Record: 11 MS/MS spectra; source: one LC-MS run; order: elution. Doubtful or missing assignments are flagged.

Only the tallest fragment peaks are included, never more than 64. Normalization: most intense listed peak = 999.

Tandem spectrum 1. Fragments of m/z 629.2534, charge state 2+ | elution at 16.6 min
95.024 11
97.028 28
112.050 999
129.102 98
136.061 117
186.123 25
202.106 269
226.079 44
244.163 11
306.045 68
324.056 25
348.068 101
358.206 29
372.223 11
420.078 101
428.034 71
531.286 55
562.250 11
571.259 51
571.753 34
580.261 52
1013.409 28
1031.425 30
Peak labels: 244.163 y2+ +PK | 358.206 y4+ +GG | 186.123 b2+ +KG | 129.102 y1-H2O+ | 1031.425 y11-H3PO4+ | 1013.409 b11-H3PO4+ | 580.261 prec-H3PO4++
Sequence: KGS(ph)SSDEEGGPK
P(correct): 0.30
Close rivals: KGSS(ph)SDEEGGPK (0.30); KGSSS(ph)DEEGGPK (0.25)
Localization is not certain.

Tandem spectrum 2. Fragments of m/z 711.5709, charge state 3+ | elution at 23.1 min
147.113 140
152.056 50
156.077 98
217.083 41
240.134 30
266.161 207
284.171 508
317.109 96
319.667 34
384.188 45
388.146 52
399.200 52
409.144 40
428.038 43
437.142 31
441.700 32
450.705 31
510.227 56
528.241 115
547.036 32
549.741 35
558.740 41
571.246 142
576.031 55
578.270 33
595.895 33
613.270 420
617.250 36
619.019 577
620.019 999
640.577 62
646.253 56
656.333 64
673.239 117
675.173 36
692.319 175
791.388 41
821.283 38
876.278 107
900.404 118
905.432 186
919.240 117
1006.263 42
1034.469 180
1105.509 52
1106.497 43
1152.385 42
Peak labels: 147.113 y1+ +K | 284.171 y2+ +H | 399.200 y3+ +D | 528.241 y4+ +E | 656.333 y5+ +K | 900.404 y7+ +DE | 450.705 y7++ | 558.740 y9++ +SE | 266.161 y2-H2O+ | 510.227 y4-H2O+ | 319.667 y5-H2O++ | 384.188 y6-H2O++ | 441.700 y7-H2O++ | 549.741 y9-H2O++ | 437.142 b4-H3PO4+ | 675.173 b6-H3PO4+ | 919.240 b8-H3PO4+ | 876.278 b15-H3PO4++
Sequence: DDS(ph)HS(ph)AEDSEDEKEDHK
P(correct): 0.95
Intensity explained: 32% | Bond coverage: 7 of 16

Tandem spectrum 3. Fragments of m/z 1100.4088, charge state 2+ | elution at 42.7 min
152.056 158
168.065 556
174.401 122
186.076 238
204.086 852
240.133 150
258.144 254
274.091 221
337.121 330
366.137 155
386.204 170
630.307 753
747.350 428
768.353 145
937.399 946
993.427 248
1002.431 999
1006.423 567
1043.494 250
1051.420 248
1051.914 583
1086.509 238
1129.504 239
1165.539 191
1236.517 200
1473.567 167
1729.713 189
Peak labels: 630.307 y5+ | 937.399 b9+ | 1236.517 b12+ +SPD | 258.144 y2-NH3+ | 386.204 y3-H2O+ | 747.350 b7-H2O+ | 1006.423 b10-H2O+ | 1051.420 prec-H3PO4++ | 1051.914 prec-H3PO4++ isotope
Sequence: SVYSDRGGDSPDS(ph)S(ph)PEEQK
P(correct): 0.30
Close rivals: SVYSDRGGDS(ph)PDSS(ph)PEEQK (0.25); SVYSDRGGDS(ph)PDS(ph)SPEEQK (0.05)
Localization is not certain.

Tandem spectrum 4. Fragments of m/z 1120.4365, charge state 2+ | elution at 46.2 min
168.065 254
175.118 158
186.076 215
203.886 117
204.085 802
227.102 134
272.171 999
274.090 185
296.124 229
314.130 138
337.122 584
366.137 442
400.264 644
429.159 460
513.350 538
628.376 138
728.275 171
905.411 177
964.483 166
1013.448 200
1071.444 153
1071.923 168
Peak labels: 175.118 y1+ +R | 272.171 y2+ +P | 400.264 y3+ +K | 513.350 y4+ +I | 628.376 y5+ +D | 296.124 b3-H3PO4+ | 728.275 b7-H3PO4+ | 1071.444 prec-H3PO4++ | 227.102 int PE | 429.159 int PESD
Sequence: ES(ph)PESDTGSATTSS(ph)DDIKPR
P(correct): 0.10
Close rivals: ES(ph)PESDTGSATTS(ph)SDDIKPR (0.10); ESPESDTGS(ph)ATTSS(ph)DDIKPR (0.05); ESPESDTGS(ph)ATTS(ph)SDDIKPR (0.05)
Localization is not certain.

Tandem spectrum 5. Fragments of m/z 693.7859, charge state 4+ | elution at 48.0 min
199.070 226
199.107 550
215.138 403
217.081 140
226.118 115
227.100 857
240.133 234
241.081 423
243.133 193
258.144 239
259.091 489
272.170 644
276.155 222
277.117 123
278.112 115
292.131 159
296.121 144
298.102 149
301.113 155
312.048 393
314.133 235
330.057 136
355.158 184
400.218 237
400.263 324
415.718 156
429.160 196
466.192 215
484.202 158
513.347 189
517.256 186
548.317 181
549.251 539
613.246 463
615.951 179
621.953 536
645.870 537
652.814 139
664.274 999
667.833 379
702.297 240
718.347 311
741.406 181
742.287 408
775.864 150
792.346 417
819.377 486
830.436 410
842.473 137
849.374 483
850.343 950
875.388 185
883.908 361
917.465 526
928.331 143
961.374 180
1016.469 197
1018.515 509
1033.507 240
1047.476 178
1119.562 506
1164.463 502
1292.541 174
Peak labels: 276.155 y2+ +EK | 549.251 y5+ +GSE | 664.274 y6+ +D | 850.343 y8+ +GE | 1164.463 y11+ +GEQ | 1292.541 y12+ +K | 792.346 y14++ +YQ | 849.374 y15++ +N | 258.144 y2-H2O+ | 961.374 y9-NH3+ | 702.297 y13-NH3++ | 355.158 b3-H2O+ | 484.202 b4-H2O+ | 613.246 b5-H2O+ | 742.287 b6-H2O+ | 217.081 a2+ | 301.113 int GEN
Sequence: EDKEEEEGENYQKGEQGEDGSEEK
P(correct): 0.90
Intensity explained: 32% | Bond coverage: 8 of 23
Likely interfering peptide: ESPESDTGSATTSSDDIKPR [z=3] - 272.170 y2+ | 314.133 b3+ | 400.263 y3+ | 513.347 y4+ | 830.436 y7+ | 917.465 y8+ | 1018.515 y9+ | 1119.562 y10+

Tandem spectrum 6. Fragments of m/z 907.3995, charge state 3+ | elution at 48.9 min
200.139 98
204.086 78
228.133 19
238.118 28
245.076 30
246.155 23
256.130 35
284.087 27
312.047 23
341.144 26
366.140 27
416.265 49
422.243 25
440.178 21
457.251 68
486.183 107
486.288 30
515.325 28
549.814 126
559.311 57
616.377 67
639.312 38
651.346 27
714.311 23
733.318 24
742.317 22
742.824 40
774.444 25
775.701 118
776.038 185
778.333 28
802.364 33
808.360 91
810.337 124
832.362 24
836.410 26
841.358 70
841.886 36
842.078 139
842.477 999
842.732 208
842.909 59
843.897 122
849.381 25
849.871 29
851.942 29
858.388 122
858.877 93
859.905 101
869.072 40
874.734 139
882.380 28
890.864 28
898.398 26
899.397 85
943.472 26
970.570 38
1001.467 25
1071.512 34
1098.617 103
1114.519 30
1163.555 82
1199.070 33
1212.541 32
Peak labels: 246.155 y2+ +AR | 416.265 y4+ +AV | 515.325 y5+ +V | 616.377 y6+ +T | 842.477 y8+ +PE | 970.570 y9+ +K | 1098.617 y11+ +GA | 549.814 y11++ | 200.139 b2+ +KA | 943.472 y19-H3PO4++ | 639.312 b7-H3PO4+ | 841.358 b9-H3PO4+ | 890.864 b18-H3PO4++ | 874.734 prec-H3PO4+++
Sequence: KAPS(ph)ASDSDSKADS(ph)DGAKPETVAVAR
P(correct): 0.25
Close rivals: KAPSAS(ph)DSDSKADS(ph)DGAKPETVAVAR (0.25); KAPS(ph)ASDSDS(ph)KADSDGAKPETVAVAR (0.15); KAPSAS(ph)DSDS(ph)KADSDGAKPETVAVAR (0.15)
Localization is not certain.

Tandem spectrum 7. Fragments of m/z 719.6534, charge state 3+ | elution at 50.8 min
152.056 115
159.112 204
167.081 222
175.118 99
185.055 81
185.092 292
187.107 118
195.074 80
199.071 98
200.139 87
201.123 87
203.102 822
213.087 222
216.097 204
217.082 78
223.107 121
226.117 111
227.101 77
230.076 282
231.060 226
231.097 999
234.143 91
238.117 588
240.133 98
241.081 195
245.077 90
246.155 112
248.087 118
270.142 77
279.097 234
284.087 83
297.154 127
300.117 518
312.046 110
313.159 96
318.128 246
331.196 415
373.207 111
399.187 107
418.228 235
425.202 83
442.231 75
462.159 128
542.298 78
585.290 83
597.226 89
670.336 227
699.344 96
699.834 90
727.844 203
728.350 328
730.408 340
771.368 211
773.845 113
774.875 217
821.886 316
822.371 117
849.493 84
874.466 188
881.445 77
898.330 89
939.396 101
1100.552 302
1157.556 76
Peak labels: 234.143 y2+ +SK | 331.196 y3+ +P | 418.228 y4+ +S | 730.408 y7+ +PSK | 874.466 y9+ +GS | 1100.552 y11+ +PE | 231.097 b2+ +TE | 318.128 b3+ +S | 585.290 y12-H3PO4++ | 699.344 y14-H3PO4++ | 727.844 y15-H3PO4++ | 771.368 y16-H3PO4++ | 821.886 y17-H3PO4++ | 213.087 b2-H2O+ | 300.117 b3-H2O+ | 399.187 b4-H2O+ | 203.102 a2+ | 159.112 int SV-CO | 167.081 int SP-H2O | 185.092 int SP | 187.107 int SV | 199.071 int ES-H2O | 201.123 int VT | 217.082 int ES | 227.101 int PE | 728.350 y15-H3PO4++ isotope
Sequence: TESVTSGPMS(ph)PEGSPSKSPSK
P(correct): 0.99
Intensity explained: 58% | Bond coverage: 8 of 20

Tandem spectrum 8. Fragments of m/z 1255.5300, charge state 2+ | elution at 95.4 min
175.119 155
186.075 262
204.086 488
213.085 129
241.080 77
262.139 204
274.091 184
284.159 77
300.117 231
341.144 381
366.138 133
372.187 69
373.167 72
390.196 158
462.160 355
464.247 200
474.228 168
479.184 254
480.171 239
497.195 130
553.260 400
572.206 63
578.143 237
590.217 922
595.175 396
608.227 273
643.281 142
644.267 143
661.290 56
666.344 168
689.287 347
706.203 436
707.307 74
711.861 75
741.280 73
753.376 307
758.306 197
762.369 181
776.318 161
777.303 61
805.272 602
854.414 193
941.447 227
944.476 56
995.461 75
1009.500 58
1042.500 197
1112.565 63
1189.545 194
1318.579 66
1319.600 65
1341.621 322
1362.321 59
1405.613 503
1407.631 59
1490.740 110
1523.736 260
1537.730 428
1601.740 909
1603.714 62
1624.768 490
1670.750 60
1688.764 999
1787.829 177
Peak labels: 262.139 y2+ +DK | 390.196 y3+ +Q | 553.260 y4+ +Y | 666.344 y5+ +L | 753.376 y6+ +S | 854.414 y7+ +T | 941.447 y8+ +S | 1042.500 y9+ +T | 1189.545 y10+ +M(ox) | 1318.579 y11+ +E | 1405.613 y12+ +S | 1601.740 y14+ +PV | 1688.764 y15+ +S | 1787.829 y16+ +V | 595.175 b5+ | 372.187 y3-H2O+ | 373.167 y3-NH3+ | 1341.621 y12-CH4SO+ | 1537.730 y14-CH4SO+ | 1624.768 y15-CH4SO+ | 1670.750 y15-H2O+ | 497.195 b5-H3PO4+ | 578.143 b5-NH3+ | 706.203 b6-NH3+ | 805.272 b7-NH3+ | 213.085 int PD | 284.159 int VSP | 341.144 int PDQ
Sequence: QSS(ph)PDQVSPVSEM(ox)TSTSLYQDK
P(correct): 0.80
Close rivals: QS(ph)SPDQVSPVSEM(ox)TSTSLYQDK (0.20)
Localization is not certain.

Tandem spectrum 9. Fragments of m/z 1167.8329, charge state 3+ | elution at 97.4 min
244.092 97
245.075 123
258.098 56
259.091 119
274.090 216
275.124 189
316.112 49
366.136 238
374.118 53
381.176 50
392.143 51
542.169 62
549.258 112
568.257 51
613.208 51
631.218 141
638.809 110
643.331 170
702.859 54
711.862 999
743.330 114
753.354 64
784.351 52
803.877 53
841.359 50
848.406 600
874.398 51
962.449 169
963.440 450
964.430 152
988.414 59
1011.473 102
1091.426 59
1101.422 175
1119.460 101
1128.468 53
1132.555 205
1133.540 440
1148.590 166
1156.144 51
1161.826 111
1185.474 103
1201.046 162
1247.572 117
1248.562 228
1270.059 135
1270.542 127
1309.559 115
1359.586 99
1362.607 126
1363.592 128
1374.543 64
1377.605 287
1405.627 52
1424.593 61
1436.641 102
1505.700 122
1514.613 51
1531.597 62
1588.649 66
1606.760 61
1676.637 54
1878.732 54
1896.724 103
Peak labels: 963.440 y7+ | 1133.540 y9+ +VA | 1248.562 y10+ +D | 1091.426 b10+ | 1896.724 b17+ | 1270.059 b23++ | 1359.586 y11-NH3+ | 1878.732 b17-H2O+ | 1161.826 prec-H2O+++
Sequence: GHC(cam)ESPASHQPS(ph)ALENNTKQDVAWT(ph)HAGRR
P(correct): 0.25
Close rivals: GHC(cam)ES(ph)PASHQPSALENNTKQDVAWT(ph)HAGRR (0.10); GHC(cam)ESPASHQPSALENNT(ph)KQDVAWT(ph)HAGRR (0.10)
Localization is not certain.

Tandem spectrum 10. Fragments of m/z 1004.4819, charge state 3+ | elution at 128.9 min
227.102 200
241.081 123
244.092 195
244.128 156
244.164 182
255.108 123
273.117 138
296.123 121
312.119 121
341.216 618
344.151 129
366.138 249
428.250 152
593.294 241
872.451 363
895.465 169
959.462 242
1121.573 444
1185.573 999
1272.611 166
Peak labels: 244.164 y2+ +PK | 341.216 y3+ +P | 428.250 y4+ +S | 872.451 y8+ | 1185.573 y11+ +PES | 593.294 y11++ | 1272.611 y12+ +S | 344.151 b4+ | 1121.573 y11-CH4SO+ | 227.102 int PE | 255.108 int SGQ-H2O | 273.117 int SGQ
Sequence: ASGQSFEVILKS(ph)PSDLSPESPM(ox)LSSPPK
P(correct): 0.60
Close rivals: ASGQSFEVILKSPS(ph)DLSPESPM(ox)LSSPPK (0.15); ASGQS(ph)FEVILKSPSDLSPESPM(ox)LSSPPK (0.05)
Localization is not certain.

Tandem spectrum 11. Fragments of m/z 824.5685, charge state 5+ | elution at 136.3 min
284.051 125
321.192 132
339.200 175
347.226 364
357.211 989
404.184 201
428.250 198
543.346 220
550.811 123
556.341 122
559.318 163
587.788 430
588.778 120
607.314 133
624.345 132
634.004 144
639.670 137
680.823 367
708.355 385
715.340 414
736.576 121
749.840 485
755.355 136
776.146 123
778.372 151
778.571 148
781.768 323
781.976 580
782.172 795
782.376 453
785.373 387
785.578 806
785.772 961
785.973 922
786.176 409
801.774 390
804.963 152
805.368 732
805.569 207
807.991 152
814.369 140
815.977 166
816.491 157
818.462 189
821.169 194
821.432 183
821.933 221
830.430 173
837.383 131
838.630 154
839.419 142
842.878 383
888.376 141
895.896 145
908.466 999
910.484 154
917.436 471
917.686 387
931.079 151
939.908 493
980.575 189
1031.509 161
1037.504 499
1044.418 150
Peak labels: 347.226 y3+ +SLK | 607.314 y5+ +ME | 708.355 y6+ +T | 821.432 y7+ +L | 908.466 y8+ +S | 1037.504 y9+ +E | 587.788 y10++ +H | 680.823 y12++ +GE | 357.211 b3+ +EKV | 428.250 b4+ +A | 556.341 b5+ +K | 980.575 b9+ | 559.318 b10++ +H | 830.430 b15++ | 639.670 b17+++ +KE | 715.340 y13-H3PO4++ | 339.200 b3-H2O+ | 550.811 b10-NH3++ | 821.933 b15-NH3++ | 804.963 prec-H3PO4^5 | 821.169 prec-NH3^5
Sequence: EKVAKPDLVHQEAVDKEES(ph)YESS(ph)GEHESLTMESLK
P(correct): 0.20
Close rivals: EKVAKPDLVHQEAVDKEES(ph)YES(ph)SGEHESLTMESLK (0.20); EKVAKPDLVHQEAVDKEES(ph)Y(ph)ESSGEHESLTMESLK (0.15); EKVAKPDLVHQEAVDKEESY(ph)ESS(ph)GEHESLTMESLK (0.10)
Localization is not certain.

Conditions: The study's record names Macaca mulatta and Rattus norvegicus. Sample conditions: material: dorsolateral prefrontal cortex; time: 19.5 years of age; age group: aged, low tau phosphorylation; extract: heat-stable fraction, TiO2 phosphopeptide enrichment. Proteins were proteolysed with trypsin. For these measurements the instrument was Q Exactive.